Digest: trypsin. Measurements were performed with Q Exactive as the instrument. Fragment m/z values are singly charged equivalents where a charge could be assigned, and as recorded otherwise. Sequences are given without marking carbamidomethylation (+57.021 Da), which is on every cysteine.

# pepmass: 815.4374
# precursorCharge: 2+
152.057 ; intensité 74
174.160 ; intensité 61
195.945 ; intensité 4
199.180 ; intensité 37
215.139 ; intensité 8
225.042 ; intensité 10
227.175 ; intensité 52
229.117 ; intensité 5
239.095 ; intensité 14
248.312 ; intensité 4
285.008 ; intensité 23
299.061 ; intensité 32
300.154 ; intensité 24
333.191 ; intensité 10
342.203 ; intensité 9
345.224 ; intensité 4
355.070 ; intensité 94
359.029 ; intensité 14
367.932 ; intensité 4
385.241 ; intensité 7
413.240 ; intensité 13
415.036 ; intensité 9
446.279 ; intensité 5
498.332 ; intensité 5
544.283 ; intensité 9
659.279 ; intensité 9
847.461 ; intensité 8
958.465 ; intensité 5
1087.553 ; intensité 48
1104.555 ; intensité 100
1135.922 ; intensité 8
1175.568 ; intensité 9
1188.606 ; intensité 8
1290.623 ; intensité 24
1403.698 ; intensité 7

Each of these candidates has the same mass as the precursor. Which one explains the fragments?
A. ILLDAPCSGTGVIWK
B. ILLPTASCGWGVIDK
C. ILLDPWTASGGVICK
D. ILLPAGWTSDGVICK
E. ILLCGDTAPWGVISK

ILLDAPCSGTGVIWK, option A. Matched b and y ions per candidate: 8 for A, 3 for B, 4 for C, 3 for D and 3 for E.

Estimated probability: 99%
Marked peaks:
m/z 199.180: a2
m/z 227.175: b2
m/z 300.154: int. LDA
m/z 333.191: y2
m/z 342.203: int. LLD
m/z 413.240: int. LLDA
m/z 446.279: y3
m/z 847.461: y8
m/z 1104.555: y10
m/z 1175.568: y11
m/z 1290.623: y12
m/z 1403.698: y13